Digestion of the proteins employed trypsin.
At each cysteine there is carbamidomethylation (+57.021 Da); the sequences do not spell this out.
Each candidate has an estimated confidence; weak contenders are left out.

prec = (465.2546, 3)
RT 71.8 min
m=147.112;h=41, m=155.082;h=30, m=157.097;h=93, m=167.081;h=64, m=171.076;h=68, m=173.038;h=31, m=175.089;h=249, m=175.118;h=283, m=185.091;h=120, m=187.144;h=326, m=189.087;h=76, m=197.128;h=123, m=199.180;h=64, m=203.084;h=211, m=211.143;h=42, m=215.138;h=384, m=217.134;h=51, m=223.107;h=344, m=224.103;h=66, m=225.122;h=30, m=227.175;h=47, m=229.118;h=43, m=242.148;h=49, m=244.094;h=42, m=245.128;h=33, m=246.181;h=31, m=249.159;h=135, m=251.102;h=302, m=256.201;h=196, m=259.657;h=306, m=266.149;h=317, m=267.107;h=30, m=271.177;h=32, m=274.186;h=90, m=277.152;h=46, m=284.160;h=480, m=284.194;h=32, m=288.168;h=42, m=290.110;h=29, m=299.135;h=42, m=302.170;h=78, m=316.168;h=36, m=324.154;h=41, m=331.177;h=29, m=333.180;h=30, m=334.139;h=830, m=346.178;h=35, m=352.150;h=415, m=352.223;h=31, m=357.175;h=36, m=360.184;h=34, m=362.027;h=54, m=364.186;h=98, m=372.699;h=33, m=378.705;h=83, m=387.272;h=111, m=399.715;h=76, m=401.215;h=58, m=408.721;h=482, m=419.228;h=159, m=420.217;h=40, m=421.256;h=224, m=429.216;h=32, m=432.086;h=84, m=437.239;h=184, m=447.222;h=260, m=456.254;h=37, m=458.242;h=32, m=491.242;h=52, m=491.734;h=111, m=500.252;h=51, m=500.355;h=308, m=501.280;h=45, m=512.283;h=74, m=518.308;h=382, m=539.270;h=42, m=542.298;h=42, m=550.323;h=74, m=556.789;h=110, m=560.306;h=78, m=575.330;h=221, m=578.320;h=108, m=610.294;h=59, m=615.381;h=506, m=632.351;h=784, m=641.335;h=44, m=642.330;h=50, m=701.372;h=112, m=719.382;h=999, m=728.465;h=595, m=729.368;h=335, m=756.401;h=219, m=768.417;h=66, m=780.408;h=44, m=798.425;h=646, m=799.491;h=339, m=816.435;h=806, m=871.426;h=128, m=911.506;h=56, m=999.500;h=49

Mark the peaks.
155.08: GP internal | 157.10: PS-28 internal | 167.08: PS-18 internal | 171.08: TS-18 internal | 175.12: y1 | 185.09: PS internal | 187.14: a2 | 189.09: TS internal | 197.13: b2-18 | 211.14: LP internal | 215.14: b2 | 217.13: PF-28 internal | 223.11: SY-28 internal | 245.13: PF internal | 251.10: SY internal | 259.66: y4^2+ | 274.19: y2 | 284.16: b3-18 | 288.17: y5^2+ | 299.14: PSGG internal | 302.17: b3 | 334.14: TSY-18 internal | 346.18: SYL-18 internal | 352.15: TSY internal | 364.19: SYL internal | 399.72: y8-18^2+ | 401.22: GPFV internal | 408.72: y8^2+ | 421.26: y3 | 447.22: b4-18 | 456.25: y9-18^2+ | 501.28: y4-17 | 518.31: y4 | 550.32: a5 | 560.31: b5-18 | 575.33: y5 | 578.32: b5 | 632.35: y6 | 701.37: y7-18 | 719.38: y7 | 798.43: y8-18 | 816.44: y8 | 911.51: y9-18

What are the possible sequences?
{"ITSYLPSGGPFVR": "high"}

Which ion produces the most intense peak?
Identity of m/z 719.382: y7 - the last 7 residues (SGGPFVR), charge 1+.

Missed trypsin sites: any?
Zero missed sites.

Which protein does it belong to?
Biotin carboxylase, chloroplastic (CAC2, O04983), residues 427 to 439; it is shared, with other genes numbering 3.

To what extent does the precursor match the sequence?
m/z (calc) = 465.2540; error = +1.3 ppm.